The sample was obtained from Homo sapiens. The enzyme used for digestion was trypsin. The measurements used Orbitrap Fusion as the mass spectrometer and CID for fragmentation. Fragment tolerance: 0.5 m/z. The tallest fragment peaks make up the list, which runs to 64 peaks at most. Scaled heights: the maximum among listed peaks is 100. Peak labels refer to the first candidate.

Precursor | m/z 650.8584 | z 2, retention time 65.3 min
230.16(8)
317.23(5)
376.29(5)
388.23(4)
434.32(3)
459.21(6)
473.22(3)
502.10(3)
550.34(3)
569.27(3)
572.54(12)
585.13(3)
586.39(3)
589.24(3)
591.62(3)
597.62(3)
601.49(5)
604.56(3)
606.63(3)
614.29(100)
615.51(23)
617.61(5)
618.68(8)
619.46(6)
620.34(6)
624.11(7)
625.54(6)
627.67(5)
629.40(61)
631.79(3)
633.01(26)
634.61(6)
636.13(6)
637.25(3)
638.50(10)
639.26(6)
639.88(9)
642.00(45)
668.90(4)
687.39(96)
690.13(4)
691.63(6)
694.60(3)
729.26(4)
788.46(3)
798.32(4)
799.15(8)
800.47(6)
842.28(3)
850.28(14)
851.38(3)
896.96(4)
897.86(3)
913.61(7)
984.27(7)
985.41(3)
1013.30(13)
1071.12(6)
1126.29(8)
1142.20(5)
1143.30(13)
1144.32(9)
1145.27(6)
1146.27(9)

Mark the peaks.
{"614.29": "y4", "729.26": "y5 +D", "842.28": "y6 +I", "984.27": "y8 +AA", "317.23": "b1 +(tmt)-S", "388.23": "b2 +A", "459.21": "b3 +A", "572.54": "b4 +I", "687.39": "b5 +D", "850.28": "b6 +Y", "1013.30": "b7 +Y", "642.00": "precursor-H2O++", "851.38": "b6 M+1"}

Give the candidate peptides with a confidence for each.
(tmt)-SAAIDYYLR (almost certain)

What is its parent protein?
Mitochondrial import inner membrane translocase subunit Tim22 (TIMM22, Q9Y584), residues 186 to 194.

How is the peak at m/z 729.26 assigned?
It is y5 at m/z 729.26: the last 5 residues (DYYLR), charge 1+.